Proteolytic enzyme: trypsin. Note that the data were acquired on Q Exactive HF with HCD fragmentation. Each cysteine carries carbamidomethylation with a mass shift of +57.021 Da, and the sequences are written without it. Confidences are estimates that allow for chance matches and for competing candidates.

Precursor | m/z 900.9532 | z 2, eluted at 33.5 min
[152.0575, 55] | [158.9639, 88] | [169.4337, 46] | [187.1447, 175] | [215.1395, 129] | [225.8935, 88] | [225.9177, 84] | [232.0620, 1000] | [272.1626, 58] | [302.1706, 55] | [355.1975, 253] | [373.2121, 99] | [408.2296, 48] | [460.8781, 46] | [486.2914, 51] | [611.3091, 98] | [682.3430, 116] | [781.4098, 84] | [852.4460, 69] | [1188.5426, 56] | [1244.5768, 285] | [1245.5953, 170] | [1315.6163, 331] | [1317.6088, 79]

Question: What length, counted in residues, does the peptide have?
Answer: 18 residues long.

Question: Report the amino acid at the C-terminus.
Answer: Lysine, written K.

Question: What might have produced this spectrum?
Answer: TLSAIAGGDYAVATEAYK - 99%

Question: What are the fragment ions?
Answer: 1315.6163 [y13]; 1244.5768 [y12]; 355.1975 [b4-H2O]; 187.1447 [a2]; 215.1395 [b2]; 682.3430 [y6]; 373.2121 [b4]; 611.3091 [y5]; 781.4098 [y7]; 852.4460 [y8]; 272.1626 [internal LSA]; 302.1706 [b3]; 486.2914 [b5]

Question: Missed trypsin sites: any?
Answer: Count: 0.

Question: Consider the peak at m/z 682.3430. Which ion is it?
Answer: m/z 682.3430 is labelled y6, which refers to the last 6 residues (ATEAYK), charge 1+.